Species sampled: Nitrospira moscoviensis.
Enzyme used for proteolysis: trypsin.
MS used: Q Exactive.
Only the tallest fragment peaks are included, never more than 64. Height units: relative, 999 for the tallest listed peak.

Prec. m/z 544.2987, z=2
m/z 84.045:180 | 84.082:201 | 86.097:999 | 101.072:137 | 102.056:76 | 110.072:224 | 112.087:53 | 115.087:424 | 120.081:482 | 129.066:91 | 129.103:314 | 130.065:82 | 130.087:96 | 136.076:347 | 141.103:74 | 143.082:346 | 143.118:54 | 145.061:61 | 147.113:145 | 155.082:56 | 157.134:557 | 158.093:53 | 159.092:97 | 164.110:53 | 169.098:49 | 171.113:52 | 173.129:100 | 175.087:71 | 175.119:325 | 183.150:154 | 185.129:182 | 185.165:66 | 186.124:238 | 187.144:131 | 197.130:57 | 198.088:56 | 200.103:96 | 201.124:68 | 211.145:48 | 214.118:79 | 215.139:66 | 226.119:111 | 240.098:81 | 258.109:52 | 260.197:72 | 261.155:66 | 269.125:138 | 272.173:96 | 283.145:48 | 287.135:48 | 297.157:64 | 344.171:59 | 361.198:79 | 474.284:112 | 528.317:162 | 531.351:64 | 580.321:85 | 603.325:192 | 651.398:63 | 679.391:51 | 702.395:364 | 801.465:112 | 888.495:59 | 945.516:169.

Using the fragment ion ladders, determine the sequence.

The neutral mass is 1086.583 Da for the 2+ precursor at m/z 544.2987.

y ions, from the C-terminus, starting at water plus a proton (19.018):
y1 175.119: +156.101 = R
y2 361.198: +186.079 = W
y3 474.284: +113.086 = L/I
y4 603.325: +129.041 = E
y5 702.395: +99.070 = V
y6 801.465: +99.070 = V
y7 888.495: +87.030 = S
y8 945.516: +57.021 = G
Remainder from the last y ion to MH+: 142.07 = a gap consistent with A + A

In the b series, reading runs from the N-terminus and begins at a proton (1.007):
b2 143.082: +142.075 = a gap consistent with A + A
b3 200.103: +57.021 = G
b4 287.135: +87.032 = S

These steps get as far as [142.075 Da]GSVVELWR, leaving the gaps open. Leu and Ile weigh the same, so both are written L.

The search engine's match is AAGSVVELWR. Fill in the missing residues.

142.075 Da is AA, whose residues add up to 142.074.
Its calculated mass is 1086.582 Da, and the precursor gives 1086.583.

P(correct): 99%
Annotated peaks: Imm-E-H2O at 84.05, Imm-L/I at 86.10, Imm-E at 102.06, Imm-R-NH3 at 112.09, a2 at 115.09, b2 at 143.08, y1-NH3 at 158.09, Imm-W at 159.09, y1 at 175.12, b3 at 200.10, b4-H2O at 269.13, b4 at 287.14, y2-NH3 at 344.17, y2 at 361.20, y3 at 474.28, y4 at 603.33, y5 at 702.40, y6 at 801.47, y7 at 888.50, y8 at 945.52